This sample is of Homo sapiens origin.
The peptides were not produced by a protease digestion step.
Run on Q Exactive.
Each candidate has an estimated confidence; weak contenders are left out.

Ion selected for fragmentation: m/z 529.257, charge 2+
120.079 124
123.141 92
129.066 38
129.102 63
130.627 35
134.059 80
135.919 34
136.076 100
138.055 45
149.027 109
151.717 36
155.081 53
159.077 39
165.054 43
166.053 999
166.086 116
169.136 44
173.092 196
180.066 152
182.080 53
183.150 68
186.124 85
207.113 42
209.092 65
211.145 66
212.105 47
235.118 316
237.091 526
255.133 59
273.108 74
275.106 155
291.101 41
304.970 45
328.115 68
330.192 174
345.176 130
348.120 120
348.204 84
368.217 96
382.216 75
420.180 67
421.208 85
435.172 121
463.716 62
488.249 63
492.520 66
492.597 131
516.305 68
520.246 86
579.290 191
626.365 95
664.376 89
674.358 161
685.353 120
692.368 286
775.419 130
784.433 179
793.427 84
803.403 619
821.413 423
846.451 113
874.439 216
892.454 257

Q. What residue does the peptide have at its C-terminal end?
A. Methionine, M.

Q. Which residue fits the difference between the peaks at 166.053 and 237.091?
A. The separation is 71.038, consistent with alanine (A) at residue mass 71.037.

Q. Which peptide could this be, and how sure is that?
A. HPISSGLEAM(+15.99)
Chance of being right: 99%

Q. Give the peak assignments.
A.
166.053: y1+
173.092: y2-CH4SO+
183.150: internal PI-CO
211.145: internal PI
235.118: b2+
237.091: y2+
330.192: b3-H2O+
345.176: internal ISSG
348.120: y3-H2O+
348.204: b3+
520.246: precursor-H2O++
579.290: b6+
664.376: a7+
674.358: b7-H2O+
692.368: b7+
803.403: b8-H2O+
821.413: b8+
874.439: b9-H2O+
892.454: b9+

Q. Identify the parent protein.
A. E3 ubiquitin-protein ligase CBL (CBL, P22681), residues 213 to 222.

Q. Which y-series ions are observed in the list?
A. y1 and y2.

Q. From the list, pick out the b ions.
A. b2, b3, b6, b7, b8 and b9.